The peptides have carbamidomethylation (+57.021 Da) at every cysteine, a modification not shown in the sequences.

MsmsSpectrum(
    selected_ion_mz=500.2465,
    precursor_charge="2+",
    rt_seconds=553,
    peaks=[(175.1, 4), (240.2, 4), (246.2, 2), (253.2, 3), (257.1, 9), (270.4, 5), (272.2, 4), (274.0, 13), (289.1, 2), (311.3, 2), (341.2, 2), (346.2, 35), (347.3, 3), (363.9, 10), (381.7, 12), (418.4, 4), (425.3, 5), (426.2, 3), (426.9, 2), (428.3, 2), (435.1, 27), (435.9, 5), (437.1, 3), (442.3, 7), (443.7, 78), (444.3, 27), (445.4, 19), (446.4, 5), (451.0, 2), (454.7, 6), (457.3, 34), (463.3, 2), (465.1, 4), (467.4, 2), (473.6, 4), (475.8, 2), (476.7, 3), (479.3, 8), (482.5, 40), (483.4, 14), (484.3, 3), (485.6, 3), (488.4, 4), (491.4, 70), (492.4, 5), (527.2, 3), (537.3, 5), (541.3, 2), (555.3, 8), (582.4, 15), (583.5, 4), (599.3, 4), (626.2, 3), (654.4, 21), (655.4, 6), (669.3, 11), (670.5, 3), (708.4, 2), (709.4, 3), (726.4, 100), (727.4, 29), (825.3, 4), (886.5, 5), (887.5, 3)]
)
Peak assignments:
175.1 y1 +R
289.1 y2 +N
346.2 y3 +G
582.4 y5 +HV
669.3 y6 +S
726.4 y7 +G
363.9 y7²⁺
886.5 y8 +C
443.7 y8²⁺
274.0 b2 +IC
555.3 b5 +GSH
654.4 b6 +V
825.3 b8 +GN
272.2 y2-NH3
428.3 y4-NH3
708.4 y7-H2O
709.4 y7-NH3
537.3 b5-H2O
246.2 a2
491.4 prec-H2O²⁺
583.5 y5 M+1
655.4 b6 M+1
670.5 y6 M+1
727.4 y7 M+1
887.5 y8 M+1
Peptide call: ICGSHVGNR - 0.99
Mods: only the fixed ones | Formula: C39H66N16O13S | Cleavages seen: 8 of 8 | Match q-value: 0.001 | Precursor neutral mass: 998.478 Da | Order not fixed by the main ion series: none

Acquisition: For digestion, trypsin was used. Tandem mass spectra were obtained on LTQ Orbitrap by means of CID fragmentation. Fragment masses are of low resolution, good to about 0.5 m/z.